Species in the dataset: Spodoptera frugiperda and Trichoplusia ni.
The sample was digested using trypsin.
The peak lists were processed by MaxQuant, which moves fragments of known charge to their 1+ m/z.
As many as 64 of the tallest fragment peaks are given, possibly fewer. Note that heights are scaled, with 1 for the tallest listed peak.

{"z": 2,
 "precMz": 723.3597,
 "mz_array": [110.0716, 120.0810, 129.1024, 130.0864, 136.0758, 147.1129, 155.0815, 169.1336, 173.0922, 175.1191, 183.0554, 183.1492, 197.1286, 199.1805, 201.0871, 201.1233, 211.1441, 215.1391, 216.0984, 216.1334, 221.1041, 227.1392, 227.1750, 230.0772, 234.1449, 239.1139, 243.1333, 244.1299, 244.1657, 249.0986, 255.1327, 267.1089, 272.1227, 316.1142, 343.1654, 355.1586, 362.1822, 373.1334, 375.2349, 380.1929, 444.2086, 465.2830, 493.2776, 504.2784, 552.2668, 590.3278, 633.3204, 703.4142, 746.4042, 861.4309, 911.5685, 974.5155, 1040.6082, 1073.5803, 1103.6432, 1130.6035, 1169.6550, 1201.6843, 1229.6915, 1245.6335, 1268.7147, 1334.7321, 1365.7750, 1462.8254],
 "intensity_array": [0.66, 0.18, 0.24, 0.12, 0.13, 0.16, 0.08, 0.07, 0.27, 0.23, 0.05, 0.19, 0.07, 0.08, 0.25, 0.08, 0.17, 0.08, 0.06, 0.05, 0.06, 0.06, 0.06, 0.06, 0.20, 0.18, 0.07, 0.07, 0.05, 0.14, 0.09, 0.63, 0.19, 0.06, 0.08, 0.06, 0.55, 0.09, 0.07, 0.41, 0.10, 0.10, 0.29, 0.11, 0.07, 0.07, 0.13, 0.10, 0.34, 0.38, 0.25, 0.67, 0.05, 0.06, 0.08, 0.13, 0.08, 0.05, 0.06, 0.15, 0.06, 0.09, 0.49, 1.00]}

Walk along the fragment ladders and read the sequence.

Precursor m/z 723.3597 at 2+ works out to 1444.705 Da neutral mass.

y series | from C-terminus | start H2O + H+ (19.018):
y1 175.1191: +156.1013 = R
y3 375.2349: +200.1158 = a gap consistent with L/I + S, or T + V
y4 504.2784: +129.0435 = E
y5 633.3204: +129.0420 = E
y6 746.4042: +113.0838 = L/I
y7 861.4309: +115.0267 = D
y8 974.5155: +113.0846 = L/I
y9 1073.5803: +99.0648 = V
y10 1130.6035: +57.0232 = G
y11 1245.6335: +115.0300 = a gap consistent with D
Interval from the last y ion to the full peptide (MH+): 200.08 = a gap consistent with A + E

b series, reading in from the N-terminus, initial value a proton (1.007):
b2 201.0871: +200.0798 = a gap consistent with A + E
b3 316.1142: +115.0271 = a gap consistent with D
b4 373.1334: +57.0192 = G

Combined: [200.0798 Da][115.0271 Da]GVLDLEE[200.1158 Da]R. These steps give only the mass of each gap. L = Leu or Ile.

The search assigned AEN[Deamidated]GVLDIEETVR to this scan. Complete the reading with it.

200.0798: AE, 200.080 by calculation
115.0271: N[Deamidated], 115.027 by calculation
200.1158: TV, 200.116 by calculation
Calculated mass 1444.705 Da; observed 1444.705 Da.

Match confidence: very high, 99%
Peak labels:
- 974.5155: y8+
- 861.4309: y7+
- 746.4042: y6+
- 173.0922: a2+
- 201.0871: b2+
- 175.1191: y1+
- 272.1227: int(N[Deamidated]GV)
- 1245.6335: y11+
- 633.3204: y5+
- 1130.6035: y10+
- 504.2784: y4+
- 373.1334: b4+
- 375.2349: y3+
- 316.1142: b3+
- 1073.5803: y9+